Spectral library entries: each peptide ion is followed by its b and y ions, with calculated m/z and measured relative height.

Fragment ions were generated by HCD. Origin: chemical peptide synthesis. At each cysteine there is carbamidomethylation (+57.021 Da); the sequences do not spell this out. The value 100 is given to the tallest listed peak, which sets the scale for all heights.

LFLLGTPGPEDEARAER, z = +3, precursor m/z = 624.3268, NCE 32
175.119	15	y1
261.160	73	b2
301.672	2	y5^2
366.193	6	y6^2
374.244	24	b3
375.199	2	y3
423.707	2	y7^2
536.755	6	y9^2
565.265	10	y10^2
602.337	3	y5
613.792	100	y11^2
664.315	12	y12^2
692.826	94	y13^2
731.379	8	y6
749.368	62	y14^2
784.409	2	b15^2
805.910	49	y15^2
846.406	1	y7
879.444	6	y16^2
1072.502	1	y9
1226.576	1	y11

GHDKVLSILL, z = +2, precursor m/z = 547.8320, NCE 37
132.102	41	y1
195.088	95	b2
245.186	87	y2
310.115	54	b3
325.685	13	b6^2
369.201	14	b7^2
425.743	11	b8^2
438.210	39	b4
537.278	72	b5
650.362	76	b6
737.394	100	b7
850.478	69	b8
900.576	2	y8
963.562	5	b9

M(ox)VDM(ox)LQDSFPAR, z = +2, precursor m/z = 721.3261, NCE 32
175.119	20	y1
246.156	8	y2
247.111	31	b2
343.209	100	y3
362.138	38	b3
490.277	23	y4
509.173	22	b4
540.761	1	y9^2
577.309	64	y5
598.274	2	y10^2
622.258	8	b5
647.808	3	y11^2
692.336	68	y6
750.316	3	b6
820.395	85	y7
865.343	2	b7
933.479	50	y8
952.375	1	b8
1080.514	20	y9
1099.443	1	b9
1195.541	47	y10
1294.610	5	y11